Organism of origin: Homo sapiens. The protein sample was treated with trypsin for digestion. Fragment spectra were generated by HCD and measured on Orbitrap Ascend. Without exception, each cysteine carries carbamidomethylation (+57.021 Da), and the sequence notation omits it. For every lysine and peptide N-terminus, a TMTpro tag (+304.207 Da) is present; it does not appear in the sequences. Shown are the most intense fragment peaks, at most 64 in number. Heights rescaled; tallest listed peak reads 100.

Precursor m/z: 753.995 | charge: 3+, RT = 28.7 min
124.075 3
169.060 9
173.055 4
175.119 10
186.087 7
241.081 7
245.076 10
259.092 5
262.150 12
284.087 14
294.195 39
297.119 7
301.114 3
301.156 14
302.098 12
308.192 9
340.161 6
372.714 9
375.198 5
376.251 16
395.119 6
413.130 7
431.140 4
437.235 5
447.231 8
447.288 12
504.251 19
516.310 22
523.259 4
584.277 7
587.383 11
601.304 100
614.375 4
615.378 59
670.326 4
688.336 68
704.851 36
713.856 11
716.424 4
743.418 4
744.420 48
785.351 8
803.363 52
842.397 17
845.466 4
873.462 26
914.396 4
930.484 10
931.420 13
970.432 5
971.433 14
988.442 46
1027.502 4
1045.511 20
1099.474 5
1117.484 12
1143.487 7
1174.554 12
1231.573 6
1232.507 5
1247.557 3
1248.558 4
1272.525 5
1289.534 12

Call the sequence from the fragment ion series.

A neutral mass of 2258.963 Da follows from the precursor at m/z 753.995 with charge 3+.

Reading the y ions from the C-terminus, with water plus a proton (19.018) as the start:
y1 175.119: +156.101 = R
y2 262.150: +87.031 = S
y4 447.231: +185.081 = possibly A + N, or G + Q (order not shown)
y5 504.251: +57.020 = G
y6 601.304: +97.053 = P
y7 688.336: +87.032 = S
y8 803.363: +115.027 = D
y9 931.420: +128.057 = Q
y10 988.442: +57.022 = G
y11 1117.484: +129.042 = E
y12 1232.507: +115.023 = D
y13 1289.534: +57.027 = G
Delta mass, final y ion to intact peptide (MH+): 970.44 = a gap (residues unknown)

In the b series, reading runs from the N-terminus and begins at a proton (1.007):
b1 376.251: +375.244 = A with the terminal +304.21
b2 447.288: +71.037 = A
b? 842.397: +395.109 = a gap (residues unknown)
b? 971.433: +129.036 = E
b? 1143.487: +172.054 = possibly D + G (order not shown)
b? 1272.525: +129.038 = E

Reading, N- to C-terminus: AA{395.109}EGDEGQDSPG{185.081}SR (unresolved stretches are given as masses).

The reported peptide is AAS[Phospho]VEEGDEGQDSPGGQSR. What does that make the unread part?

S[Phospho]VE weighs 395.109, for the gap of 395.109.
GQ weighs 185.080, for the gap of 185.081.
The peptide's calculated mass is 2258.961 Da.

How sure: firm
Ions assigned:
ion	m/z
GD internal	173.055
y1	175.119
GQ internal	186.087
EE-H2O internal	241.081
DE internal	245.076
EE internal	259.092
y2	262.150
EGD-H2O internal	284.087
GQD internal	301.114
y6(2+)	301.156
EGD internal	302.098
PGGQ internal	340.161
b1	376.251
EEGD internal	431.140
y4	447.231
b2	447.288
y5	504.251
b3-H3PO4	516.310
y6-NH3	584.277
y6	601.304
b4-H3PO4	615.378
y7-H2O	670.326
y7	688.336
b5-H3PO4	744.420
y8-H2O	785.351
y8	803.363
b5	842.397
b6-H3PO4	873.462
y9-NH3	914.396
b7-H3PO4	930.484
y9	931.420
y10-H2O	970.432
b6	971.433
y10	988.442
b8-H3PO4	1045.511
y11-H2O	1099.474
y11	1117.484
b8	1143.487
b9-H3PO4	1174.554
b10-H3PO4	1231.573
y12	1232.507
b9	1272.525
y13	1289.534